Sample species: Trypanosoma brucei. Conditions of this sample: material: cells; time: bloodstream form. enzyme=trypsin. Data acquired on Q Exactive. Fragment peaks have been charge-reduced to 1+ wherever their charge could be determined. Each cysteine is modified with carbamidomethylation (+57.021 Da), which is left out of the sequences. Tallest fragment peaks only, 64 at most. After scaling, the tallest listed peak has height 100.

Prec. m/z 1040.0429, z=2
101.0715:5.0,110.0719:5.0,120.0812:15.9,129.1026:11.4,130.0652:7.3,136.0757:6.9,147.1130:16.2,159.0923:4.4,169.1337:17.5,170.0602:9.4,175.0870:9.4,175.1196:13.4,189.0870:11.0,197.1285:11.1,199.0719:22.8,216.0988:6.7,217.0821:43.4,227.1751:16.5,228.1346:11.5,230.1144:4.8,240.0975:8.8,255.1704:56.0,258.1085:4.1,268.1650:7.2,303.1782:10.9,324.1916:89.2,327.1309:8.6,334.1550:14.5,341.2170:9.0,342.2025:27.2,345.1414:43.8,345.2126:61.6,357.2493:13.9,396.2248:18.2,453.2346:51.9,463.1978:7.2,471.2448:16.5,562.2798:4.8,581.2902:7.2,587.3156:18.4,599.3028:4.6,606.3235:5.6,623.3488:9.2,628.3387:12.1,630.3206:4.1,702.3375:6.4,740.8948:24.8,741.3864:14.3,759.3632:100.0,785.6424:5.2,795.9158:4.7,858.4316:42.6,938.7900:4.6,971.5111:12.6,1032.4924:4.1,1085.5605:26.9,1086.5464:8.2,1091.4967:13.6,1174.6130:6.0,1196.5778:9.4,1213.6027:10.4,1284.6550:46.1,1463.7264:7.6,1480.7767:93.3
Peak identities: y1 = 147.1130 | y3 = 345.2126 | y5 = 587.3156 | y6 = 702.3375 | y7 = 759.3632 | y8 = 858.4316 | y9 = 971.5111 | y10 = 1085.5605 | y12 = 1284.6550 | y14 = 1480.7767 | y14^2+ = 740.8948 | b2 = 255.1704 | b3 = 342.2025 | b4 = 471.2448 | b5 = 599.3028 | y1-H2O = 129.1026 | y15-H2O^2+ = 795.9158 | b3-H2O = 324.1916 | b4-H2O = 453.2346 | b5-H2O = 581.2902 | a2 = 227.1751 | int(PV-CO) = 169.1337 | int(SE-CO) = 189.0870 | int(PV) = 197.1285 | int(SE-H2O) = 199.0719 | int(SE) = 217.0821 | int(NL) = 228.1346 | int(EQ-CO) = 230.1144 | int(EQ-H2O) = 240.0975 | int(EQ) = 258.1085 | int(PVA) = 268.1650 | int(SEQ-H2O) = 327.1309 | int(SEQ) = 345.1414 | int(QPVA) = 396.2248 | int(PVAQNL) = 623.3488 | Imm-Q = 101.0715
Hits: {"(+27.99)-LISEQPVAQNLVGDNQPTK": "low", "LIS(+27.99)EQPVAQNLVGDNQPTK": "very low"}
These differ only in where the modification sits.
Neutral mass: 2078.071 Da